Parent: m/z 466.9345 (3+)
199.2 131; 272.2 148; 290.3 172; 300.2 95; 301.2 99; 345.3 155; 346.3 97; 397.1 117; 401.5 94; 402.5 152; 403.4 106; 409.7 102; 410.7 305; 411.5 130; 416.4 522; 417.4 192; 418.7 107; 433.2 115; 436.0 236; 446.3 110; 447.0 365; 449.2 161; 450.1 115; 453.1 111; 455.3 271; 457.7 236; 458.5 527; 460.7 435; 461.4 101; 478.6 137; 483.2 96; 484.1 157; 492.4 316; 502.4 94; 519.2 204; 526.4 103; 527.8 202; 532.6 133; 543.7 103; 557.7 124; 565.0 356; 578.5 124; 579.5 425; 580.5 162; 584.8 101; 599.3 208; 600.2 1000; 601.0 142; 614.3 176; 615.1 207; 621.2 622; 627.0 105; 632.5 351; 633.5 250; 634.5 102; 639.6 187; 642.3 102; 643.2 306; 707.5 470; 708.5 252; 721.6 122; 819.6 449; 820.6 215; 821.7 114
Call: GTIVHVNVYAIGR
Probability correct: 99%
PTMs: none; Precursor mass error: +2.7 ppm; Explained intensity: 23%; Bond coverage: 8 of 12; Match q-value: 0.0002; Stretches of unproven order: G1-T2, V4-V6, G12-R13
Fragment matches:
b3: 272.2
y3: 345.3
y7++: 397.1
b8++: 410.7
y4: 416.4
y4 isotope: 417.4
b9++: 492.4
y5: 579.5
y5 isotope: 580.5
b11++: 584.8
y11++: 621.2
b7: 721.6

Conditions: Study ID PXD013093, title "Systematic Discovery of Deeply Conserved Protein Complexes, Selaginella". Sample species: Selaginella moellendorffii. The sample: run type: fraction series; material: green tissue; extract: native protein extract, size exclusion chromatography; fraction: SEC fraction 05. For digestion, trypsin was used. MS instrument: Orbitrap Fusion Lumos. Fragments were measured at unit resolution, so match them within 0.5 m/z.